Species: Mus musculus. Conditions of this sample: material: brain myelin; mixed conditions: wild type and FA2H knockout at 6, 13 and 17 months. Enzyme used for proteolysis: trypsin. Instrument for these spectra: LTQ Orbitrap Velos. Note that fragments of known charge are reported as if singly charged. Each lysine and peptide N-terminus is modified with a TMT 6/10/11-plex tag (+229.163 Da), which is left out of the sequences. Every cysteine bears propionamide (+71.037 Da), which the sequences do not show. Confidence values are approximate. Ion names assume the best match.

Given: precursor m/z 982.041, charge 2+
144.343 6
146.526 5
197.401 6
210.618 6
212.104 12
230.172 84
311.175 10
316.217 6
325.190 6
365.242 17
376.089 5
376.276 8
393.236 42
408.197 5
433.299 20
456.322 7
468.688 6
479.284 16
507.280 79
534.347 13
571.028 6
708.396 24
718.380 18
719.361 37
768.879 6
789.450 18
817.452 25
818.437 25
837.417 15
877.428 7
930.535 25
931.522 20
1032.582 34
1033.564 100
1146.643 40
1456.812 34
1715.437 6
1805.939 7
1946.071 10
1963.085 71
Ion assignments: 376.28 is y1 +K | 433.30 is y2 +G | 534.35 is y3 +T | 708.40 is y4 +C | 1033.56 is y7 +PVQ[Deamidated] | 1146.64 is y8 +L | 1456.81 is y11 +PNV | 393.24 is b1 +Y | 507.28 is b2 +N | 718.38 is b4 +PN | 817.45 is b5 +V | 930.54 is b6 +L | 365.24 is a1 | 479.28 is a2 | 789.45 is a5 | 1963.09 is parent | 212.10 is internal NP | 311.18 is internal PNV | 230.17 is whole tag
Top candidate: YNPNVLPVQ[Deamidated]CTGK
Confidence: probable
Modified residues: deamidation on Q9
Formula: C82[13C]8H145N19[15N]2O25S
Monoisotopic mass: 1962.0650 Da
Intensity explained: 74%
Cleavages seen: 9 of 12
Species: Mus musculus
Neutral mass: 1962.067 Da
Stretches of unproven order: P3-N4, P7-Q9